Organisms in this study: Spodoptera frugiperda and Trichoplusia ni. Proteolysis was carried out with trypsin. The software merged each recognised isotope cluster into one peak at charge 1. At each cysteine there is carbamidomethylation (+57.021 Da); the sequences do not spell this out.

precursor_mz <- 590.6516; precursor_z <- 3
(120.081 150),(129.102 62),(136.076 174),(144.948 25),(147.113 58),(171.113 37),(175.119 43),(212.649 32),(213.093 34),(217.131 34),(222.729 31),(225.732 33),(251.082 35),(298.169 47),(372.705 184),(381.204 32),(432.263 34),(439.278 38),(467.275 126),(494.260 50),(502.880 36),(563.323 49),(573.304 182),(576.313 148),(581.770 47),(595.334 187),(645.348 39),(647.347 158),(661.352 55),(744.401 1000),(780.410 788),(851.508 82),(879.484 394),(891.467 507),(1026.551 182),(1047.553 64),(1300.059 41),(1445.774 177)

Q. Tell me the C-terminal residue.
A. R, arginine.

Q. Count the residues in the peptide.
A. Residue count: 18.

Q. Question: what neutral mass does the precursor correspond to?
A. The calculation (m/z − 1.00728) × 3 returns 1768.933 Da.

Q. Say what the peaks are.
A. y1 +R 175.119, y4 +LGS 432.263, y6 +GS 576.313, y7 +A 647.347, y8 +P 744.401, y8^2 372.705, y9 +F 891.467, y11 +GV 1047.553, b5 467.275, b6 +Q 595.334, b6^2 298.169, b8 +QG 780.410, b9 +V 879.484, b10 +F 1026.551, a5 439.278, int. LG 171.113, imm(F) 120.081

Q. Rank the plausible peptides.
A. RAAPAQQGVFPAGSLGSR (99%)

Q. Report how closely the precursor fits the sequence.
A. The theoretical value, m/z 590.6517, yields a relative error of -0.2 ppm.

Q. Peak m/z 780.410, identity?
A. That peak, m/z 780.410, is b8: the first 8 residues (RAAPAQQG), charge 1+.

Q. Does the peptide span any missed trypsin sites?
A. 1 in total, after R1.